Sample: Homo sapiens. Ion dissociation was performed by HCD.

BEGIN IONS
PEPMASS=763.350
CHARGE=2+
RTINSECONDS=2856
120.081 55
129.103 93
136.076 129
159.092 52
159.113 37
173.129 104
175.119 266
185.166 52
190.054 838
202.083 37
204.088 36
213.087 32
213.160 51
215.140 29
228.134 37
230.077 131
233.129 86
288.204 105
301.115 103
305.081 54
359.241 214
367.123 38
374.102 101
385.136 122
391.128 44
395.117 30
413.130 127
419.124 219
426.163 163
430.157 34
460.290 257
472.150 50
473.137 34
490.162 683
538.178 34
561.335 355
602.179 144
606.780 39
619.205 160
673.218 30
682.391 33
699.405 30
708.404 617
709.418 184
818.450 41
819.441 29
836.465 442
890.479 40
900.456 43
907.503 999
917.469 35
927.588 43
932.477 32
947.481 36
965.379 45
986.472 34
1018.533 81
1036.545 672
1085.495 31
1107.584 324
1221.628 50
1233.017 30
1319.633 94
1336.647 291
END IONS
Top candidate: [Acetyl]-M[Oxidation]DNAEAQFTTALR
Reliability: 99%
Modifications: acetylation on the N-terminus and oxidation on M1
Elemental formula: C63H100N18O24S
Protein: MAU2 chromatid cohesion factor homolog (MAU2, Q9Y6X3)
Position in protein: 395-407
Neutral mass: 1524.685 Da
Peak labels: y(8)+ at 907.503 | b(1)+ at 190.054 | b(4)+ at 490.162 | y(9)+ at 1036.545 | y(6)+ at 708.404 | y(7)+ at 836.465 | y(5)+ at 561.335 | y(10)+ at 1107.584 | y(12)+ at 1336.647 | y(1)+ at 175.119 | y(4)+ at 460.290 | b(3)+ at 419.124 | y(3)+ at 359.241 | b(4)-CH4SO+ at 426.163 | b(5)+ at 619.205 | b(5)-NH3+ at 602.179 | internal DN at 230.077 | y(2)+ at 288.204 | internal DNA at 301.115 | y(12)-NH3+ at 1319.633 | y(9)-H2O+ at 1018.533 | imm. F at 120.081 | b(2)+ at 305.081 | b(4)-H2O+ at 472.150 | y(11)+ at 1221.628 | a(3)+ at 391.128 | y(7)-H2O+ at 818.450 | y(8)-NH3+ at 890.479 | internal DN-CO at 202.083 | internal DNAE at 430.157 | b(4)-NH3+ at 473.137 | b(6)-NH3+ at 673.218 | y(7)-NH3+ at 819.441